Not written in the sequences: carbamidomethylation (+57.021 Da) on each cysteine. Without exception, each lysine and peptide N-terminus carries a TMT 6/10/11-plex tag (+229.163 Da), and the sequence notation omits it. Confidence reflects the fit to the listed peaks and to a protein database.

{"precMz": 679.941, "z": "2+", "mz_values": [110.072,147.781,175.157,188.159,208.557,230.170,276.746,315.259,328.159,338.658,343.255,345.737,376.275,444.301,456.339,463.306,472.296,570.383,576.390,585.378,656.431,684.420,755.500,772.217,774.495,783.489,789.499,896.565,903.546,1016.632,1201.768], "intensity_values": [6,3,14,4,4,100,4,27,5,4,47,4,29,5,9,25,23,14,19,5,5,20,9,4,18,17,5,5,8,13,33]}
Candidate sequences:
- LLNNVISK	0.99
Modified residues: only the fixed ones | Formula: C56[13C]8H113N13[15N]2O16 | Calculated monoisotopic mass: 1357.8699 Da | Bond coverage: 7 of 7 | Source protein: BPI fold-containing family A member 2 (BPIFA2, Q96DR5) | Protein positions: 84-91 | Observed mass: 1357.867 Da
Assigned peaks:
| m/z | ion |
|---|---|
| 230.17 | cleaved tag |
| 315.26 | a1 |
| 328.16 | NNV internal |
| 343.26 | b1 |
| 376.28 | y1 |
| 456.34 | b2 |
| 463.31 | y2 |
| 570.38 | b3 |
| 576.39 | y3 |
| 656.43 | a4 |
| 684.42 | b4 |
| 755.50 | a5 |
| 783.49 | b5 |
| 789.50 | y5 |
| 896.57 | b6 |
| 903.55 | y6 |
| 1016.63 | y7 |

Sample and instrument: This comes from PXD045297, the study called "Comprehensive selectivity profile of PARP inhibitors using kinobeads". Derived from Homo sapiens. Sample conditions: material: lysate mix of HEK293, K-562, HepG2 cells and placenta; method: kinobeads pull-down, TMT labelled. Protease for the digest: trypsin.